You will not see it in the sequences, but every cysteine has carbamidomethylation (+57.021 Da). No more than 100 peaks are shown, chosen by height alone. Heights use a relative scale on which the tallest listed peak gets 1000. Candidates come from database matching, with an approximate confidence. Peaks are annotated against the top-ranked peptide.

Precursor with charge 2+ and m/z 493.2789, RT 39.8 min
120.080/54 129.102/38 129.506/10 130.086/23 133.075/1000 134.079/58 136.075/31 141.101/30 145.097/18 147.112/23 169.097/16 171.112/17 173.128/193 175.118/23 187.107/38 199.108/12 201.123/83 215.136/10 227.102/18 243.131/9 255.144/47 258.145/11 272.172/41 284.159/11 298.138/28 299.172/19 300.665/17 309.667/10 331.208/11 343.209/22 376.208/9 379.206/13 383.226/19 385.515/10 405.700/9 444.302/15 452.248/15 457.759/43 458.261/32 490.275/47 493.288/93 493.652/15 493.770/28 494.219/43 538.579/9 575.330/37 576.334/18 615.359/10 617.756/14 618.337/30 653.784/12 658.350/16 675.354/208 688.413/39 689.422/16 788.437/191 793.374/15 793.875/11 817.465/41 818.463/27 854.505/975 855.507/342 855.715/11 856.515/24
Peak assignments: 175.118 (y1), 331.208 (y3), 575.330 (y5), 688.413 (y6), 817.465 (y7), 457.759 (y8++), 169.097 (b2), 298.138 (b3), 141.101 (a2), 458.261 (y8++ isotope), 576.334 (y5 isotope), 689.422 (y6 isotope), 818.463 (y7 isotope)
Best candidate: APEIMLGVR, 90%
Share of listed intensity explained: 8%; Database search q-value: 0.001; Protein match: Serine/threonine-protein kinase PRP4 homolog (prpf-4, Q19727); Protein positions: 624-632; Precursor neutral mass: 984.543 Da; Residues the ladder does not order: M5-L6, G7-V8

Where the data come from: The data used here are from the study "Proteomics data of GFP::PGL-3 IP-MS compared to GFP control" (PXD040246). Species sampled: Caenorhabditis elegans. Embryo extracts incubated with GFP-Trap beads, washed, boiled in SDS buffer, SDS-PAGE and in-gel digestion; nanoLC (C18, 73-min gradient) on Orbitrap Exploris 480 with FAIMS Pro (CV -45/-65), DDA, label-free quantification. Recorded for this sample: material: embryos; treatment: heat stress (26 °C); extract: GFP-Trap immunoprecipitation. Proteolysis: trypsin. Instrument = Orbitrap Exploris 480; fragmentation = HCD.